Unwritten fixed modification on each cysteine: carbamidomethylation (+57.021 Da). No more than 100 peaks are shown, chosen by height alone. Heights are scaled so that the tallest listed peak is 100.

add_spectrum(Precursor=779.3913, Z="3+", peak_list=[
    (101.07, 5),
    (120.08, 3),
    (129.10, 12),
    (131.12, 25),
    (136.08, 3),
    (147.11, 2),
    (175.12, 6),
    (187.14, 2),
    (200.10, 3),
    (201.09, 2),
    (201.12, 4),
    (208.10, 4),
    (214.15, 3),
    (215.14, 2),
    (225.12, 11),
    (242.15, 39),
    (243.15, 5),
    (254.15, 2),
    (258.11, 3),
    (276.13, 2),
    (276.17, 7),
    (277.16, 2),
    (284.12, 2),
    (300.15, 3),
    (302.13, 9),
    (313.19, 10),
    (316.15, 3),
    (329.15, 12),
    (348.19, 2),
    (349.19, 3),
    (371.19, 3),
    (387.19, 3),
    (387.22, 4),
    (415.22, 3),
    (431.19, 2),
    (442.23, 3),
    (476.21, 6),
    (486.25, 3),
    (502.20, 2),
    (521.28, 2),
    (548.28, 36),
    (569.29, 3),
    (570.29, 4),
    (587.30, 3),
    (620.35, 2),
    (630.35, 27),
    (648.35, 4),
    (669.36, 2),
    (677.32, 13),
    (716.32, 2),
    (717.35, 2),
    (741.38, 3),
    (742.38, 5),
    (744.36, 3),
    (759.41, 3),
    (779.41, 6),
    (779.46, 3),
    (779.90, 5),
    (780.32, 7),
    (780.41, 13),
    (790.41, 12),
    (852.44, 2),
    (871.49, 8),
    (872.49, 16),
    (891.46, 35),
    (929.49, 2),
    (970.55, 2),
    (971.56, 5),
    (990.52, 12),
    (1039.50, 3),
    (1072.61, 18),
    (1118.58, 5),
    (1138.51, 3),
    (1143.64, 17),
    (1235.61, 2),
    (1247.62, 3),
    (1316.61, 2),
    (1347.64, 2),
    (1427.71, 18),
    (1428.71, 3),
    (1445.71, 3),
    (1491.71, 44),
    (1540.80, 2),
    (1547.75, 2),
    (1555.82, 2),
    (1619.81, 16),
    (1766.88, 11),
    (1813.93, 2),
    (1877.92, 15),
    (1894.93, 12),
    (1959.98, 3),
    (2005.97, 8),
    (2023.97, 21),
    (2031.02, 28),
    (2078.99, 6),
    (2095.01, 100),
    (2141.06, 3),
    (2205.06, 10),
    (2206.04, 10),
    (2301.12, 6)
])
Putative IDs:
  LQAEQFKPM[+15.9949]EQVTLEPFER (confident, 99%)
Modified residues: oxidation on M9 | Monoisotopic mass: 2335.1518 Da | Error: +0.1 ppm | Matched intensity: 65% | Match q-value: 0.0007 | Order not fixed by the main ion series: L1-Q2, P8-M9, P16-E18
Peak identities:
ion	m/z
y1	175.12
y4	548.28
y5	677.32
y6	790.41
y7	891.46
y8	990.52
y9	1118.58
y10	1247.62
y12	1491.71
y13	1619.81
y14	1766.88
y15	1894.93
y16	2023.97
y17	2095.01
b2	242.15
b3	313.19
b4	442.23
b6	717.35
b12	1445.71
y12-CH4SO	1427.71
y13-CH4SO	1555.82
y15-NH3	1877.92
y16-CH4SO	1959.98
y16-H2O	2005.97
y17-CH4SO	2031.02
y17-NH3++	1039.50
y18-H2O	2205.06
b2-NH3	225.12
a2	214.15
TL-CO internal	187.14
QA internal	200.10
AE internal	201.09
VT internal	201.12
TL internal	215.14
EQ internal	258.11
QF internal	276.13
FK internal	276.17
QAE internal	329.15
AEQF internal	476.21
PM[+15.9949]EQ internal	502.20
imm(Q)	101.07
imm(F)	120.08
b2 isotope	243.15
y12-CH4SO isotope	1428.71

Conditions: The analysed material came from Nicotiana benthamiana. Recorded for this sample: material: leaf nuclear fractions and isolated Cajal bodies; extract: fluorescence-activated sorted nuclei and particles, crosslink reversed; method: label-free, Orbitrap Exploris 480, top20 HCD; pooled peak list. Protease for the digest: trypsin. Where isotope peaks gave a fragment's charge, it was converted to its singly charged m/z.